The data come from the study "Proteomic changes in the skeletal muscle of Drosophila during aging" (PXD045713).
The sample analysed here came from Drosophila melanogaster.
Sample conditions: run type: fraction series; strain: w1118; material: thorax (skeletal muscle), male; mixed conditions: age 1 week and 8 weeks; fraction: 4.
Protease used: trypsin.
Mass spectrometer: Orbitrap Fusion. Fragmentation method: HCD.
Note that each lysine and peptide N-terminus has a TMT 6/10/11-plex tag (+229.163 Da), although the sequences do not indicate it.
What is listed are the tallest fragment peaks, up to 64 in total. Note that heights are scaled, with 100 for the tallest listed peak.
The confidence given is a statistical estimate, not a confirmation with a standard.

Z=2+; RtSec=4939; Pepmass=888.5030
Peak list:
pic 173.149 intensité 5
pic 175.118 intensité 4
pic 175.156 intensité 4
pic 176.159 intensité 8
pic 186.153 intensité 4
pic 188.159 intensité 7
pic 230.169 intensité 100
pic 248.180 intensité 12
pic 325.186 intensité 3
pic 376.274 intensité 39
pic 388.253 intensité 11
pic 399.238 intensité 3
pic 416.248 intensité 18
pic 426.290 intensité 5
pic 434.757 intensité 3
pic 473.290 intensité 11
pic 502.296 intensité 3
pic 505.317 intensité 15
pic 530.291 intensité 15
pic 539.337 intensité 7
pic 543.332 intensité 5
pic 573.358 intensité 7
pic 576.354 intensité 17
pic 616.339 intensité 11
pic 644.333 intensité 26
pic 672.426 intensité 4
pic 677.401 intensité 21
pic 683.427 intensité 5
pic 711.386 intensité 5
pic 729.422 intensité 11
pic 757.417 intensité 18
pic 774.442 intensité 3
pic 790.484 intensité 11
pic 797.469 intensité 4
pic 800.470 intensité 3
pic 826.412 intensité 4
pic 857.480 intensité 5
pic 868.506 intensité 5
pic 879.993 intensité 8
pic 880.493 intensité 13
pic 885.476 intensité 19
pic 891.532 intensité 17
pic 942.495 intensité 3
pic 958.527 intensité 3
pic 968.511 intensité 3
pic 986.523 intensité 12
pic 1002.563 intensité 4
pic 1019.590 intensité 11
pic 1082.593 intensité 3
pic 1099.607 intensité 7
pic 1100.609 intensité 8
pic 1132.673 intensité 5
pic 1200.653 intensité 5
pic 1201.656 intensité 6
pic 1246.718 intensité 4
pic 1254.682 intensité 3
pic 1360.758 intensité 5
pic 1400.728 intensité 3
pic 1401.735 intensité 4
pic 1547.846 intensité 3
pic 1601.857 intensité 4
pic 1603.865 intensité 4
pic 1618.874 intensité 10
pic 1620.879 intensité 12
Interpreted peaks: 230.17 intact tag; 376.27 y1+; 388.25 a1+; 416.25 b1+; 502.30 a2+; 505.32 y2+; 530.29 b2+; 576.35 y3+; 616.34 a3+; 644.33 b3+; 677.40 y4+; 729.42 a4+; 757.42 b4+; 790.48 y5+; 857.48 a5+; 879.99 precursor-NH3++; 880.49 precursor-NH3++ M+1; 885.48 b5+; 891.53 y6+; 958.53 a6+; 968.51 b6-H2O+; 986.52 b6+; 1002.56 y7-NH3+; 1019.59 y7+; 1099.61 b7+; 1100.61 b7+ M+1; 1132.67 y8+; 1200.65 b8+; 1201.66 b8+ M+1; 1246.72 y9+; 1360.76 y10+; 1400.73 b10+; 1401.74 b10+ M+1
Suggested sequence: WNNLQTLTAEK
Chance of being right: 99%
Close rivals: none found
Modifications: only the fixed ones
Chemical formula: C74[13C]8H132N18[15N]2O23
Mass error: -3.9 ppm
Intensity explained: 74%
Bonds covered: 10 of 10
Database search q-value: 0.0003
Source protein: Spectrin alpha chain (alpha-Spec, P13395)
Protein positions: 1163-1173
Species: Drosophila melanogaster
Order taken from the database: none